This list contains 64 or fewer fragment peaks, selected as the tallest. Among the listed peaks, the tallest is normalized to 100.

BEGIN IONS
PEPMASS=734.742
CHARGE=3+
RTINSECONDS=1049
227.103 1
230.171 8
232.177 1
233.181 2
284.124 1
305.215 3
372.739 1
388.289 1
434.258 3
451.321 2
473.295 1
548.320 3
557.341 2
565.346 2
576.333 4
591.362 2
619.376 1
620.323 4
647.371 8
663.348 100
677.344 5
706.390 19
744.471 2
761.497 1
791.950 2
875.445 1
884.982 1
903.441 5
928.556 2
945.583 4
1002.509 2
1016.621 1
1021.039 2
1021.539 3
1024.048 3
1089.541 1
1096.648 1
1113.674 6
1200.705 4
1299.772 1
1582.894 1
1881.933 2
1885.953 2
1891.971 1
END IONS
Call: [+304.2071]-EGEGPEVSPAPSPGRK[+304.2071], probability 0.99
Modifications: a TMTpro tag on the N-terminus and a TMTpro tag on K16
Formula: C83[13C]14H158N22[15N]4O31
Cleavages seen: 10 of 15
Organism: Mus musculus
Observed mass: 2201.204 Da
Residues the ladder does not order: G2-E3, P5-E6, P11-S12, P13-R15
Fragment annotation: 284.124 is int EGP | 305.215 is cleaved tag | 372.739 is y4-17^2+ | 434.258 is b1 | 451.321 is y1 | 473.295 is y6^2+ | 557.341 is y8^2+ | 620.323 is b3 | 677.344 is b4 | 744.471 is y4-17 | 761.497 is y4 | 791.950 is y13^2+ | 875.445 is a6 | 884.982 is y15^2+ | 903.441 is b6 | 928.556 is y6-17 | 945.583 is y6 | 1002.509 is b7 | 1016.621 is y7 | 1089.541 is b8 | 1096.648 is y8-17 | 1113.674 is y8 | 1200.705 is y9 | 1299.772 is y10 | 1582.894 is y13

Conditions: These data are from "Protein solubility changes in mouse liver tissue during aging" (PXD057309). The material is from Mus musculus. Sample conditions: run type: fraction series; material: liver; fraction: 22. The proteins underwent trypsin digestion. Instrument: Orbitrap Exploris 480; fragmentation: HCD.